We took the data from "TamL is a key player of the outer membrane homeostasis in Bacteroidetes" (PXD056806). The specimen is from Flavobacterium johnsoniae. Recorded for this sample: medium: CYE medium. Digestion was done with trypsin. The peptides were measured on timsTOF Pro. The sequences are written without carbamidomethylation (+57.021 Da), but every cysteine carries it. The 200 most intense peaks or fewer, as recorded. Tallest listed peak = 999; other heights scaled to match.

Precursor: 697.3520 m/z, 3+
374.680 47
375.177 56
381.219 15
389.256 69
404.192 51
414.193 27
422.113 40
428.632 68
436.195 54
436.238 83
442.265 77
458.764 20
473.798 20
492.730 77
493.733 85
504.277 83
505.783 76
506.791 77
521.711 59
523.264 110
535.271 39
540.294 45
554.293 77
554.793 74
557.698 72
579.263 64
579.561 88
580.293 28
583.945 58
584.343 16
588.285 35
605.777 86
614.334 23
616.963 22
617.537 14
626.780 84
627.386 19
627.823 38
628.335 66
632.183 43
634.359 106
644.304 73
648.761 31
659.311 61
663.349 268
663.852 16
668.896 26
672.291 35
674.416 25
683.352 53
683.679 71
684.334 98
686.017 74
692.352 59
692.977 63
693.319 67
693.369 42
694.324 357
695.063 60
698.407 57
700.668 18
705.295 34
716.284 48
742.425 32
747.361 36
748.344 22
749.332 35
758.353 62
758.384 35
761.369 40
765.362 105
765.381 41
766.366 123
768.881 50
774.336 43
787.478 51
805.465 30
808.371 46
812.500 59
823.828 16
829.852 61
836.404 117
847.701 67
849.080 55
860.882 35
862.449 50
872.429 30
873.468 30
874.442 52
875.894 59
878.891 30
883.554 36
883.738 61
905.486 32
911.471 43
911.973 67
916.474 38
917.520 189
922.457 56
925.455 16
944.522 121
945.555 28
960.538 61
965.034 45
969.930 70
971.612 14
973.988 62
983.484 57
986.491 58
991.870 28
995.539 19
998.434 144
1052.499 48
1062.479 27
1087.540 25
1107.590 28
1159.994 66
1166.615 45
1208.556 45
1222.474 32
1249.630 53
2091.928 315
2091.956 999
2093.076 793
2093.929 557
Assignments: 694.324: y6, 663.349: b11 2+, 944.522: b8, 836.404: y8, 523.264: y4, 765.362: y7, 436.238: y3, 554.293: b9 2+, 554.793: b9 2+ M+1, 986.491: y17-NH3 2+, 983.484: y9, 374.680: y7-NH3 2+, 627.823: b10 2+, 747.361: y7-H2O, 580.293: y5, 1107.590: b9, 748.344: y7-NH3, 663.852: b11 2+ M+1
Hits:
* TTDLRFPIYFAANGSNFR, probability 90%
Modified residues: none | Molecular formula: C96H140N26O27 | Precursor mass error: -1.9 ppm | Share of listed intensity explained: 17% | Backbone bonds with an ion: 8 of 17 | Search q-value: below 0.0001 | Protein: RagB/SusD domain protein (Fjoh_4672, A5FAV5) | Protein positions: 293-310 | Order taken from the database: T1-I8, N16-R18